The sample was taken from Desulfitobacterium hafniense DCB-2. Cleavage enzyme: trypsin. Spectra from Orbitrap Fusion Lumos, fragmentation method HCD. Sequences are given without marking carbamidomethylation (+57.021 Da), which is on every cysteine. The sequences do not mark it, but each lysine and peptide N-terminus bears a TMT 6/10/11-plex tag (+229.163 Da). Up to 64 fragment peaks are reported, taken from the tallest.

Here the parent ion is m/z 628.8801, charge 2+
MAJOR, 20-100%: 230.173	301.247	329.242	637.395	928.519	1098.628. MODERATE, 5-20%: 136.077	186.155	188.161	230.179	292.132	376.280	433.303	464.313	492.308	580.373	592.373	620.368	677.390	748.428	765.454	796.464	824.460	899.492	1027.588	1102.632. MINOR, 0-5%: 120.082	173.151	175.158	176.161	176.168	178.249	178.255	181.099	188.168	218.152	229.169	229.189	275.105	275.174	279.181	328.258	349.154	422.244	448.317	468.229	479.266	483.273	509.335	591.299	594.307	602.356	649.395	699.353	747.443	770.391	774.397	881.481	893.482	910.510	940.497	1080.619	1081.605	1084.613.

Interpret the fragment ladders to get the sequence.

Neutral mass 1255.746 Da (precursor m/z 628.8801, 2+).

y fragments, read from the C-terminus, starting with one water and one proton (19.018):
y1 376.280: +357.262 = K(+229.16)
y2 433.303: +57.023 = G
y3 580.373: +147.070 = F
y4 637.395: +57.022 = G
y5 765.454: +128.059 = Q
y6 928.519: +163.065 = Y
Intact peptide (MH+) less the final y ion: 328.23 = V with the terminal +229.16

Reading from the N-terminal end, the b series starts at a proton (1.007):
b1 329.242: +328.235 = V with the terminal +229.16
b2 492.308: +163.066 = Y
b3 620.368: +128.060 = Q
b4 677.390: +57.022 = G
b5 824.460: +147.070 = F
b6 881.481: +57.021 = G
Taking water and the last b ion from MH+ leaves 357.26 = K(+229.16)

The match is VYQGFGK (calculated mass 1255.733 Da).

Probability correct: 0.99
Ion assignments:
* 376.280 = y1
* 433.303 = y2
* 580.373 = y3
* 637.395 = y4
* 765.454 = y5
* 928.519 = y6
* 329.242 = b1
* 492.308 = b2
* 620.368 = b3
* 677.390 = b4
* 824.460 = b5
* 881.481 = b6
* 748.428 = y5-NH3
* 602.356 = b3-H2O
* 301.247 = a1
* 464.313 = a2
* 592.373 = a3
* 649.395 = a4
* 796.464 = a5
* 292.132 = YQ internal
* 349.154 = YQG internal
* 120.082 = imm. F
* 136.077 = imm. Y
* 230.173 = intact tag